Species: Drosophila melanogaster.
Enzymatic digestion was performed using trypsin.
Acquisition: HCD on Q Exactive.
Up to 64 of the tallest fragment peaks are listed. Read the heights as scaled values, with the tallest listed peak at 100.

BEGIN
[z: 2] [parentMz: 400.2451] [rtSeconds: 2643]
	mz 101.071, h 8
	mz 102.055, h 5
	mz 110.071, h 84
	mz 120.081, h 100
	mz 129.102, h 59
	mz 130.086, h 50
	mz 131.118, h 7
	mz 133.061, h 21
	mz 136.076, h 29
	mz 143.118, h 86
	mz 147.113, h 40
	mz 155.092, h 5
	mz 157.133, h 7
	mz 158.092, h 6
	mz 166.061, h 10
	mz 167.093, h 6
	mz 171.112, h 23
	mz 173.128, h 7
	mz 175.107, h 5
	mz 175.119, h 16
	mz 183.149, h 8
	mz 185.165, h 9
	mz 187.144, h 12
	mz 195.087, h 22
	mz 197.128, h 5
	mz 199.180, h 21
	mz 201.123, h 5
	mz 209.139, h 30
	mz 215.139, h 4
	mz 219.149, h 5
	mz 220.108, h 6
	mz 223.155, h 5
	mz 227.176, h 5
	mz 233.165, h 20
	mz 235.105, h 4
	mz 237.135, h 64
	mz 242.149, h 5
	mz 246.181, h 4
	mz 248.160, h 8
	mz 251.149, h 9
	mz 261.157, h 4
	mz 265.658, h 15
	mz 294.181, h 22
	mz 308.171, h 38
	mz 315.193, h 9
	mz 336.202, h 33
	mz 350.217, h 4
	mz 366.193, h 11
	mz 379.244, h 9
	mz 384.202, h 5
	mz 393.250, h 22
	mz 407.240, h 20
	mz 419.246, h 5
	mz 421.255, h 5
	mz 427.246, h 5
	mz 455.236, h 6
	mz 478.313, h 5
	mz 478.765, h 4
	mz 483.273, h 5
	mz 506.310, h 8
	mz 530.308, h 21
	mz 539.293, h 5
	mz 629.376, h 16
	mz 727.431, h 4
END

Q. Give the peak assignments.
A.
mz,ion
147.11,y1 +K
294.18,y2 +F
393.25,y3 +V
530.31,y4 +H
265.66,y4++
629.38,y5 +V
315.19,y5++
171.11,b2 +GL
407.24,b4 +VH
506.31,b5 +V
129.10,y1-H2O
130.09,y1-NH3
143.12,a2
379.24,a4
478.31,a5
209.14,VH-CO internal
237.14,VH internal
336.20,VHV internal
350.22,LVH internal
384.20,HVF internal
483.27,VHVF internal
110.07,Imm-H
120.08,Imm-F

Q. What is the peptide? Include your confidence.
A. {"GLVHVFK": "99%"}

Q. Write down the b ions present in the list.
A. b2, b4 and b5.